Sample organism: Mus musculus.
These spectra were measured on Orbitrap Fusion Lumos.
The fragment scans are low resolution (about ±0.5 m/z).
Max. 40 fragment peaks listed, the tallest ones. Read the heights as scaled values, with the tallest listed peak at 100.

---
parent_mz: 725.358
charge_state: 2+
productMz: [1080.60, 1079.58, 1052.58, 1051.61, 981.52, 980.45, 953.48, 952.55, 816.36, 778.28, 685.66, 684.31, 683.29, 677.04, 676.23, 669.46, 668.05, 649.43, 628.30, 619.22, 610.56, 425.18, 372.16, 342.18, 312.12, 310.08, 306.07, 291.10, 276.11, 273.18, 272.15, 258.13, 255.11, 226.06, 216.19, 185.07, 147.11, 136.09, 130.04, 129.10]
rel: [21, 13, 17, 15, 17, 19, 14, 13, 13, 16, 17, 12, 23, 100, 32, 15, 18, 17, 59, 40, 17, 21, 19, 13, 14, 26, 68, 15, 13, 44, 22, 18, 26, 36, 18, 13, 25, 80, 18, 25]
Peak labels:
* 147.11 = y1 +K
* 668.05 = y12^2+
* 272.15 = b2 +DR
* 683.29 = b6
* 342.18 = b6^2+
* 980.45 = b9 +PSL
* 1079.58 = b10 +V
* 129.10 = y1-H2O
* 216.19 = y2-H3PO4
* 273.18 = y3-H3PO4
* 372.16 = y4-H3PO4
* 669.46 = y7-H3PO4
* 1080.60 = y11-H3PO4
* 619.22 = y12-H3PO4^2+
* 255.11 = b2-NH3
* 1051.61 = a10
* 676.23 = prec-H3PO4^2+
* 684.31 = b6 isotope
Proposed sequence: DRPVSQPSLVGS(+79.97)K (prob. 90%); else DRPVSQPS(+79.97)LVGSK (prob. 5%)
Mods: phosphorylation on S12; Protein match: Serine/threonine-protein kinase WNK1 (Wnk1, P83741); Position in protein: 161-173; Neutral mass: 1448.701 Da; Order taken from the database: P3-Q6, P7-L9, G11-S12